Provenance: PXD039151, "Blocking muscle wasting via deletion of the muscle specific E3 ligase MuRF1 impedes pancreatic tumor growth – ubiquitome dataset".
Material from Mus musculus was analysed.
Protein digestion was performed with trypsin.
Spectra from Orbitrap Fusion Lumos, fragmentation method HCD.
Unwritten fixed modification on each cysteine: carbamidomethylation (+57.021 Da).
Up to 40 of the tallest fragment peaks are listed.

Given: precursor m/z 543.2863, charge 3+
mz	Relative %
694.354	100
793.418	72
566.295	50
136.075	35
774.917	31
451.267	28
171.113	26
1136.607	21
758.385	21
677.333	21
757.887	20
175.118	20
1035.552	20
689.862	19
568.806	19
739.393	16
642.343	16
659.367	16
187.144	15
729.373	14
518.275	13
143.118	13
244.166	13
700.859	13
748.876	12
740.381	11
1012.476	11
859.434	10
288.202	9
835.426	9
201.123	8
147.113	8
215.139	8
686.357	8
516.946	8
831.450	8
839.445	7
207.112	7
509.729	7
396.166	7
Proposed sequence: LGSSFTK(gg)VQDYLR
Confidence: 99%
Alternative assignments: n/a
Modified residues: a diglycine remnant of ubiquitin on K7; Matched intensity: 70%; Cleavages seen: 11 of 12; Protein: UTP--glucose-1-phosphate uridylyltransferase (Ugp2, Q91ZJ5); Protein positions: 432-444; Organism: Mus musculus; Neutral mass: 1626.837 Da
Assigned peaks: 694.35 y5, 793.42 y6, 566.30 y4, 136.08 imm Y, 451.27 y3, 171.11 b2, 1136.61 y8, 758.39 y12 2+ isotope, 677.33 y5-NH3, 757.89 y12 2+, 175.12 y1, 1035.55 y7, 568.81 y8 2+, 642.34 y9 2+, 729.37 y11 2+, 518.28 y7 2+, 143.12 a2, 748.88 y12-H2O 2+, 288.20 y2, 835.43 b7